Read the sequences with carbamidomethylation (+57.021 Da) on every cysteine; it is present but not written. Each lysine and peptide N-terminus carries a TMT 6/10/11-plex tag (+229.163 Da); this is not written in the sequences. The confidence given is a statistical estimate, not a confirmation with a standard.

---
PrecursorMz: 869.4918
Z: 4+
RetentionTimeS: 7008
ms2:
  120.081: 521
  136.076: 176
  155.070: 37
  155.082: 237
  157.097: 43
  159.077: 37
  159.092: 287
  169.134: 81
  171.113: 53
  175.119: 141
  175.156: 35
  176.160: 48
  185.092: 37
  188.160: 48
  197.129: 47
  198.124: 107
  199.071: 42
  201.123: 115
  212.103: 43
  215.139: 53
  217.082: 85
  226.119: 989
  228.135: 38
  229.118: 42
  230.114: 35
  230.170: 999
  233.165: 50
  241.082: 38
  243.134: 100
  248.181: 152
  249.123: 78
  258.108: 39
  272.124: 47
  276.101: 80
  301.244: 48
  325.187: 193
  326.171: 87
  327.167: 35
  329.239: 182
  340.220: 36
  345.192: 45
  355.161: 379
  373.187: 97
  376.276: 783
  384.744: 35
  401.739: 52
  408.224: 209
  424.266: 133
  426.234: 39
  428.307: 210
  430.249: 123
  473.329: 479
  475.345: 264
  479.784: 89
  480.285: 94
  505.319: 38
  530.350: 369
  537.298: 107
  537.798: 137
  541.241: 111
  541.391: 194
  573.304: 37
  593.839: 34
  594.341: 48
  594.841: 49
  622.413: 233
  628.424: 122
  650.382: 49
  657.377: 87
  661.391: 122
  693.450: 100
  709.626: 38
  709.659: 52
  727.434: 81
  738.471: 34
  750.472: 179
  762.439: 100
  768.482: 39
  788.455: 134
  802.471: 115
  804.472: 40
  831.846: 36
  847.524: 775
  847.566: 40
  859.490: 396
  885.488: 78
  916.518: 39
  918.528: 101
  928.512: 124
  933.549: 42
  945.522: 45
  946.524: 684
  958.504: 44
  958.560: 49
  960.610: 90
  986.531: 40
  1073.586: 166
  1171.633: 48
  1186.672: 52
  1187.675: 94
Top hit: VVLSCASPQVTFLELTPQEWLPGAFVK [90%]
Elemental formula: C157[13C]8H258N34[15N]2O43S | Calculated mass: 3473.9038 Da | Precursor error: +9.9 ppm | Bond coverage: 15 of 26 | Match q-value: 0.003 | Measured neutral mass: 3473.938 Da
Assignments: 376.276 -> y1; 475.345 -> y2; 622.413 -> y3; 693.450 -> y4; 750.472 -> y5; 847.524 -> y6; 424.266 -> y6^2; 960.610 -> y7; 329.239 -> b1; 428.307 -> b2; 541.391 -> b3; 628.424 -> b4; 788.455 -> b5; 859.490 -> b6; 946.524 -> b7; 1171.633 -> b9; 928.512 -> b7-18; 301.244 -> a1; 918.528 -> a7; 226.119 -> PGA internal; 325.187 -> PQV internal; 327.167 -> TPQ internal; 355.161 -> PQE internal; 373.187 -> PGAF internal; 426.234 -> PQVT internal; 541.241 -> PQEW internal; 573.304 -> PQVTF internal; 120.081 -> imm. F; 159.092 -> imm. W; 230.170 -> intact tag

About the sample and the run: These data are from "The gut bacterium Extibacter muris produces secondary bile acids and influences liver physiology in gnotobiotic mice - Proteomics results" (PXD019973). Sampled organism(s): Mus musculus. Sample conditions: material: liver. The protease here was trypsin. Instrument used: Q Exactive HF.